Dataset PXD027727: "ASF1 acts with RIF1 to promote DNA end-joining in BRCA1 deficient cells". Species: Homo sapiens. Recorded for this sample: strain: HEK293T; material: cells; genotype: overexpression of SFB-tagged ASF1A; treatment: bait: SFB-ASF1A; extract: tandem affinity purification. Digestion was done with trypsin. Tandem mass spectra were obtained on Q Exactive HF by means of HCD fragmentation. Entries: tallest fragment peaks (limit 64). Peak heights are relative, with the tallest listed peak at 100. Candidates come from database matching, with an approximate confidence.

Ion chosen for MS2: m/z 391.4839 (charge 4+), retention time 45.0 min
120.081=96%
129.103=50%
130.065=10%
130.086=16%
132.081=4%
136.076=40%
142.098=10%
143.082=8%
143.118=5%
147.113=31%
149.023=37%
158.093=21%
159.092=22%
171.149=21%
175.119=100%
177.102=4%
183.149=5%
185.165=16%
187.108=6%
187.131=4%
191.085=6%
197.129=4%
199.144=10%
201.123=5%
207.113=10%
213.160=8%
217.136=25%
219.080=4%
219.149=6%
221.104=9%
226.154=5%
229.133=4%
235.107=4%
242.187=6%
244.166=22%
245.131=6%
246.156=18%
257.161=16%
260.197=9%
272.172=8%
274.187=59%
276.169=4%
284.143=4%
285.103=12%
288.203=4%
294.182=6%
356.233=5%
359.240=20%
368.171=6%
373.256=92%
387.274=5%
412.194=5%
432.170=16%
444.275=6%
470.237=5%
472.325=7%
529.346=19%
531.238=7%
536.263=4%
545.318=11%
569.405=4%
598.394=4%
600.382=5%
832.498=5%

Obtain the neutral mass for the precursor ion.
Using (m/z − 1.00728) × 4, the mass is 1561.906 Da.

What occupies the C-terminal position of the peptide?
Arginine, symbol R.

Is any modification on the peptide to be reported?
Nope.

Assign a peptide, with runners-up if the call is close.
KLKEVFSMAGVVVR
Confidence: very high

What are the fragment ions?
imm F = 120.081 | y1-NH3 = 158.093 | int. VV-CO = 171.149 | y1 = 175.119 | y3²⁺ = 187.131 | int. SM-CO = 191.085 | int. VV = 199.144 | int. FS-CO = 207.113 | int. SM = 219.080 | int. FS = 235.107 | b2 = 242.187 | y2-NH3 = 257.161 | y2 = 274.187 | y3-NH3 = 356.233 | y3 = 373.256 | y4 = 472.325 | y5 = 529.346 | b5 = 598.394 | y6 = 600.382 | b7 = 832.498

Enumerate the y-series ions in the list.
y1, y2, y3, y4, y5 and y6.